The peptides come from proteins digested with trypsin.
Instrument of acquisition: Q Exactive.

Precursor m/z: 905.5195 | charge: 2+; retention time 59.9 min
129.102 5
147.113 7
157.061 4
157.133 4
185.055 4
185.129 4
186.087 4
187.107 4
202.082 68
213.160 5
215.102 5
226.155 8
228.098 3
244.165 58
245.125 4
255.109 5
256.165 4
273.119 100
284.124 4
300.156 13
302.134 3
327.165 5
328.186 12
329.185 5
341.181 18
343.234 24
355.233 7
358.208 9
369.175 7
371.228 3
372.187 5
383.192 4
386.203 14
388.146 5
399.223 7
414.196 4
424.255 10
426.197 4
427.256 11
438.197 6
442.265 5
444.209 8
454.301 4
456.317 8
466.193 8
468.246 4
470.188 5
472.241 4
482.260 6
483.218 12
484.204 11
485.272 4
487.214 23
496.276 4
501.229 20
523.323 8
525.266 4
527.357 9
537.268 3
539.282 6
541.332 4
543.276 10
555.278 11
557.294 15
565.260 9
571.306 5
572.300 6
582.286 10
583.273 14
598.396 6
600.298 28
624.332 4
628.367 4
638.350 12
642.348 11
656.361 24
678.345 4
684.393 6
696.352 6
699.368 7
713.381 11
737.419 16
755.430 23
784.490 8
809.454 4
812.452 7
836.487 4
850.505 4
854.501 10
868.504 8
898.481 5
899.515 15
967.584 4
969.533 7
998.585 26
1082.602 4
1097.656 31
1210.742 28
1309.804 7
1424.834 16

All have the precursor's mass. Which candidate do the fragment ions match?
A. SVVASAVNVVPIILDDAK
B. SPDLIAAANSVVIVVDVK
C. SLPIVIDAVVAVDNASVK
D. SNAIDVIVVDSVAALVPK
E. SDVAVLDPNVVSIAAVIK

D, which is SNAIDVIVVDSVAALVPK. The b and y ions that match come to 2 for A, 1 for B, 1 for C, 20 for D and 3 for E.

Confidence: 99%
Fragment assignments: b3 (273.119) | b2 (202.082) | y2 (244.165) | y11 (1097.656) | b6 (600.298) | y12 (1210.742) | y10 (998.585) | y3 (343.234) | b5 (501.229) | y14 (1424.834) | y9 (899.515) | b6-NH3 (583.273) | b4 (386.203) | internal AID (300.156) | internal IDV (328.186) | b5-H2O (483.218) | b7 (713.381) | b5-NH3 (484.204) | internal DVIV (427.256) | b6-H2O (582.286) | a4 (358.208) | y5 (527.357) | y2-H2O (226.155) | y4 (456.317) | y8 (784.490) | y13 (1309.804) | internal AIDV (399.223) | b4-NH3 (369.175) | y1 (147.113) | b8 (812.452) | internal VAAL (355.233) | y6 (598.396) | b7-NH3 (696.352) | a6 (572.300) | y1-H2O (129.102) | internal DV (215.102) | internal VI (213.160) | b3-H2O (255.109) | internal NA (186.087) | internal AI (185.129) | b2-NH3 (185.055) | internal AI-CO (157.133) | a3 (245.125) | internal VDS-H2O (284.124) | internal SV (187.107) | internal AAL (256.165) | internal NAID (414.196) | internal VDS (302.134)